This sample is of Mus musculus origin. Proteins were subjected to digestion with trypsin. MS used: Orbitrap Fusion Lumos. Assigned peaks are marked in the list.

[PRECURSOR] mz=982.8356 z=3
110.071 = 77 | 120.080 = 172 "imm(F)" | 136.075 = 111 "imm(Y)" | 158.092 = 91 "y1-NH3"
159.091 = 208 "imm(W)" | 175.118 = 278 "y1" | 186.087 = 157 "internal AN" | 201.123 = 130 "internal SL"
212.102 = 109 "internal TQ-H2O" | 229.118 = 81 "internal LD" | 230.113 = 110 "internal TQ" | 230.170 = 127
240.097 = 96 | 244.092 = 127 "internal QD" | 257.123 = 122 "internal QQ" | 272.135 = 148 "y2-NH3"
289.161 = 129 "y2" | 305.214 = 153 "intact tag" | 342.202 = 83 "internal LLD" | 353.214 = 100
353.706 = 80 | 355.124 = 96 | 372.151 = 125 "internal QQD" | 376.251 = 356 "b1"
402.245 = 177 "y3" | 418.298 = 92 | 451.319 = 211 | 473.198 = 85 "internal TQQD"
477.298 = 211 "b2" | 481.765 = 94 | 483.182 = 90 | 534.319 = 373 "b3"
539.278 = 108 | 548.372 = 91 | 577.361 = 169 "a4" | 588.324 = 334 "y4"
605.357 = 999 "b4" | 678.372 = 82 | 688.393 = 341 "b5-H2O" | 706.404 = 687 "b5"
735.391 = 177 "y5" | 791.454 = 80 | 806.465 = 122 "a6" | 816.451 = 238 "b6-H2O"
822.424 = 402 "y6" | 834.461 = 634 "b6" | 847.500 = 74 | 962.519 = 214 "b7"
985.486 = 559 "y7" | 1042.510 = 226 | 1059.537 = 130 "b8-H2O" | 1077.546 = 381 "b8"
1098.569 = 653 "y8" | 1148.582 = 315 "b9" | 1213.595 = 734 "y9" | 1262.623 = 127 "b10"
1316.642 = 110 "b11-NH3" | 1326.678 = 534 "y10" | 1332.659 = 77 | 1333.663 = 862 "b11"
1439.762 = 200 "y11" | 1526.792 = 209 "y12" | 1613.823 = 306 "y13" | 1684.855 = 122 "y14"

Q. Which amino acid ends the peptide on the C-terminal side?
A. R = arginine.

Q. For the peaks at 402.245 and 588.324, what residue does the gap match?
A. For a gap of 186.079, the match is tryptophan (W), with residue mass 186.079.

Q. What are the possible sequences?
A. [+304.2071]-ATGATQQDANASSLLDIYSFWLNR (prob. 99%)

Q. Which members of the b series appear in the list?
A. b1, b2, b3, b4, b5, b6, b7, b8, b9, b10 and b11.